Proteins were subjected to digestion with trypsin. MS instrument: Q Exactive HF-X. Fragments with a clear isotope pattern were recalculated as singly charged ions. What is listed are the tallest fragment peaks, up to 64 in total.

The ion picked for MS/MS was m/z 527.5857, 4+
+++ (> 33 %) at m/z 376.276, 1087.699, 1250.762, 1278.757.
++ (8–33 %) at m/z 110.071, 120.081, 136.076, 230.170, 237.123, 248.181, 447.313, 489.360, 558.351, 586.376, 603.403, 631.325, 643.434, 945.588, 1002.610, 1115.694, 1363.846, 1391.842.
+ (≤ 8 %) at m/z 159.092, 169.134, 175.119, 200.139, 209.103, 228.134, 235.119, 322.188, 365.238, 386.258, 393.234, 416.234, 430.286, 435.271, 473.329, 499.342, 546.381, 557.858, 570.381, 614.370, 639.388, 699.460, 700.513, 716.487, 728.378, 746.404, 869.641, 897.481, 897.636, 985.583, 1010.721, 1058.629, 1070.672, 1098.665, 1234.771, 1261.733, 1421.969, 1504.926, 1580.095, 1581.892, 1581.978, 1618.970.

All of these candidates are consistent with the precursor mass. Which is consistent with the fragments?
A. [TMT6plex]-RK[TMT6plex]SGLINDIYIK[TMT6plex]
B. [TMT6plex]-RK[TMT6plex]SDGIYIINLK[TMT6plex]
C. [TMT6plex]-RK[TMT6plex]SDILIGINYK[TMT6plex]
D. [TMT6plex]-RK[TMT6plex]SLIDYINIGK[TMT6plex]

The peptide is [TMT6plex]-RK[TMT6plex]SDGIYIINLK[TMT6plex] (B). Match counts for b and y ions: 4 for A, 13 for B, 4 for C and 4 for D.

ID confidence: 0.99
Fragment annotation: 136.076 -> Imm-Y, 200.139 -> IN-28 internal, 228.134 -> IN internal, 230.170 -> cleaved tag, 376.276 -> y1, 489.360 -> y2, 558.351 -> b6(2+), 586.376 -> y3-17, 603.403 -> y3, 639.388 -> y9(2+), 699.460 -> y4-17, 716.487 -> y4, 945.588 -> b4, 985.583 -> b5-17, 1002.610 -> b5, 1087.699 -> a6, 1098.665 -> b6-17, 1115.694 -> b6, 1250.762 -> a7, 1261.733 -> b7-17, 1278.757 -> b7, 1363.846 -> a8, 1391.842 -> b8, 1504.926 -> b9, 1618.970 -> b10